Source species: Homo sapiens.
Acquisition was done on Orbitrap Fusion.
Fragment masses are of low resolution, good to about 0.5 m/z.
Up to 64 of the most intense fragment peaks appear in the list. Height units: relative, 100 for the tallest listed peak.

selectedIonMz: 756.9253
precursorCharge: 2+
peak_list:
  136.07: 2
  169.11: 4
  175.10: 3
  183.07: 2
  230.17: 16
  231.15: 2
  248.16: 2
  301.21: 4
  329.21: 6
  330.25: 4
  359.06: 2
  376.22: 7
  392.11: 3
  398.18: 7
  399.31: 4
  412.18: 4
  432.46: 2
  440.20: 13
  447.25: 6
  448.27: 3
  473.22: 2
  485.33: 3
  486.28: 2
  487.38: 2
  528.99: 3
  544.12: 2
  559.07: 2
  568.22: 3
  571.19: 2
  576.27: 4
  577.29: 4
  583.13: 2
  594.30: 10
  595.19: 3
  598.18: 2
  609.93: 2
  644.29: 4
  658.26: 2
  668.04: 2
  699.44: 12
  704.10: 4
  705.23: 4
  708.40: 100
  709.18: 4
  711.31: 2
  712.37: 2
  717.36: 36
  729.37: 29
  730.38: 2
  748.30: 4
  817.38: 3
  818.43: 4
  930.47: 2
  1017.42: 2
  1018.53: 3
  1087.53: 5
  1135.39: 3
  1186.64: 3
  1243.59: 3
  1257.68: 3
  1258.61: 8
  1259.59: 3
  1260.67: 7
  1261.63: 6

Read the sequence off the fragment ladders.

The 2+ precursor at m/z 756.9253 corresponds to a neutral mass of 1511.836 Da.

Reading the y ions from the C-terminus, with water plus a proton (19.018) as the start:
y1 376.22: +357.20 = K(+229.16)
y2 447.25: +71.03 = A
y3 576.27: +129.02 = E
y5 817.38: +241.11 = possibly L/I + Q (order not shown)
y6 930.47: +113.09 = L/I
y7 1017.42: +86.95 = S
Remainder from the last y ion to MH+: 495.42 = possibly E + H, after taking off the terminal +229.16 (order not shown)

b ions: N-terminus first, starting mass one proton (1.007):
b1 329.21: +328.20 = V with the terminal +229.16
b(n) 583.13: +253.92 = an unresolved gap

Given the precursor mass, the b ion at 329.21 and the y ion at 1017.42 break bonds that are 167.22 apart: an unresolved gap

These singly charged ions give only part of the sequence: [+229.1629]-V(167.22 Da)SL(241.11 Da)EAK[+229.1629]. Leu and Ile weigh the same, so both are written L.

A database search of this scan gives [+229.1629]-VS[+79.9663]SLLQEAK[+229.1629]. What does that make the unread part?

- S[+79.9663]: calculated 166.998, observed 167.22
- LQ: calculated 241.143, observed 241.11
Peptide mass: 1511.837 Da (calculated).

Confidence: fairly high, 85%
Next best: [+229.1629]-VSS[+79.9663]LLQEAK[+229.1629] [very low, 10%]
Marked peaks (top candidate): 301.21 = a1; 329.21 = b1; 376.22 = y1; 398.18 = b2-H3PO4; 447.25 = y2; 485.33 = b3-H3PO4; 576.27 = y3; 583.13 = b3; 598.18 = b4-H3PO4; 708.40 = precursor-H3PO4++; 711.31 = b5-H3PO4; 817.38 = y5; 930.47 = y6; 1017.42 = y7